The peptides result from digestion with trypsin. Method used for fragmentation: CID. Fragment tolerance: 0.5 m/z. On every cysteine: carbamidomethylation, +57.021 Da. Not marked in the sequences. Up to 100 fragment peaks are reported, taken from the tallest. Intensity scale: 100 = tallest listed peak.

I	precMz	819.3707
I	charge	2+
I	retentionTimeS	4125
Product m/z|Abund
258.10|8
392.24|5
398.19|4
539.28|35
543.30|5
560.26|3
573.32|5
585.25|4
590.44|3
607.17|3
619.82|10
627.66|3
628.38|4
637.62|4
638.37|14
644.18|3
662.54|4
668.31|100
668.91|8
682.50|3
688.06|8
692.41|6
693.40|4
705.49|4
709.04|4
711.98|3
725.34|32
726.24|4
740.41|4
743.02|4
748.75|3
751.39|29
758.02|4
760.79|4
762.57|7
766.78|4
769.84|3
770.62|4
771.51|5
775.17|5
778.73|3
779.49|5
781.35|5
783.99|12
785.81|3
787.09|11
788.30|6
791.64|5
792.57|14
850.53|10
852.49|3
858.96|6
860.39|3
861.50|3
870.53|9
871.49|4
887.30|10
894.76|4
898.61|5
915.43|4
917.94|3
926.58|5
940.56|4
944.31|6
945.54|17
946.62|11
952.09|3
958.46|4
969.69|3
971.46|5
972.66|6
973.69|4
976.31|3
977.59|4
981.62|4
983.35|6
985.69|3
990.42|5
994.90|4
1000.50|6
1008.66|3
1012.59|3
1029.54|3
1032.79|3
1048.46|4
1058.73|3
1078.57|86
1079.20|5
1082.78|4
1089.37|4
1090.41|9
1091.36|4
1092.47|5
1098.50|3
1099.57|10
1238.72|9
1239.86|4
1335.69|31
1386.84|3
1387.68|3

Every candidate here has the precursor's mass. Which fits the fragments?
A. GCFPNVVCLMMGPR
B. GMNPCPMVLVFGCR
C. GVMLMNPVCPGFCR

Choice B, GMNPCPMVLVFGCR. b and y ion matches: 1 for A, 17 for B and 3 for C.

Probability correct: 99%
Assigned peaks:
m/z 392.24: y3
m/z 539.28: y4
m/z 638.37: y5
m/z 751.39: y6
m/z 850.53: y7
m/z 981.62: y8
m/z 1078.57: y9
m/z 1238.72: y10
m/z 619.82: y10^2+
m/z 1335.69: y11
m/z 668.31: y11^2+
m/z 725.34: y12^2+
m/z 560.26: b5
m/z 887.30: b8
m/z 1000.50: b9
m/z 1099.57: b10
m/z 543.30: b5-NH3
m/z 1239.86: y10 iso1